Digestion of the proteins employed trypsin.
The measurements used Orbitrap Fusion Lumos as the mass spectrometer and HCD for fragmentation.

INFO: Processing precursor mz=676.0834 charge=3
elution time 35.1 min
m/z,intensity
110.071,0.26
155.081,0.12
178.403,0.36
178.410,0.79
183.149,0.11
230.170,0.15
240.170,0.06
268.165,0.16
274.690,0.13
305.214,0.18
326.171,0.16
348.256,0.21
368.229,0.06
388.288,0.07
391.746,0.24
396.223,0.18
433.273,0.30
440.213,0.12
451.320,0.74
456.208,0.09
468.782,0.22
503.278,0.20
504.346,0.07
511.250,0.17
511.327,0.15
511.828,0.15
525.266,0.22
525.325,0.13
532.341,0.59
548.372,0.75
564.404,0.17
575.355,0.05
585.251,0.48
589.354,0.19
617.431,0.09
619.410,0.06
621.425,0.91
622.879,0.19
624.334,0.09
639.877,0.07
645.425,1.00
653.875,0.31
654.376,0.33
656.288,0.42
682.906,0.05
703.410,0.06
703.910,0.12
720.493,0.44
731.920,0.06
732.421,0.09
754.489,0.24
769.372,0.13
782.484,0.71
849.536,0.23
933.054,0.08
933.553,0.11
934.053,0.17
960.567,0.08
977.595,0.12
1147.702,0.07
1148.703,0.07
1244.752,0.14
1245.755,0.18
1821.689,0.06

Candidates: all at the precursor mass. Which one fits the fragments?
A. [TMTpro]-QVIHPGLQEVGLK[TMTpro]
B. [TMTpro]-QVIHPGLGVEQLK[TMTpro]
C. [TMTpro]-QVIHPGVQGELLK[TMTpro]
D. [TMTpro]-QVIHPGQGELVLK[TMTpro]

Answer: A

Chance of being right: 99%
Marked peaks: 451.320 is y1 | 564.404 is y2 | 621.425 is y3 | 720.493 is y4 | 849.536 is y5 | 977.595 is y6 | 1147.702 is y8 | 1244.752 is y9 | 622.879 is y9++ | 433.273 is b1 | 532.341 is b2 | 645.425 is b3 | 782.484 is b4 | 391.746 is b4++ | 468.782 is b6++ | 525.325 is b7++ | 589.354 is b8++ | 653.875 is b9++ | 703.410 is b10++ | 731.920 is b11++ | 960.567 is y6-NH3 | 504.346 is a2 | 617.431 is a3 | 754.489 is a4 | 155.081 is internal PG | 268.165 is internal PGL | 396.223 is internal PGLQ | 525.266 is internal PGLQE | 624.334 is internal PGLQEV | 110.071 is Imm-H | 305.214 is whole tag | 654.376 is b9++ iso1 | 732.421 is b11++ iso1 | 1148.703 is y8 iso1 | 1245.755 is y9 iso1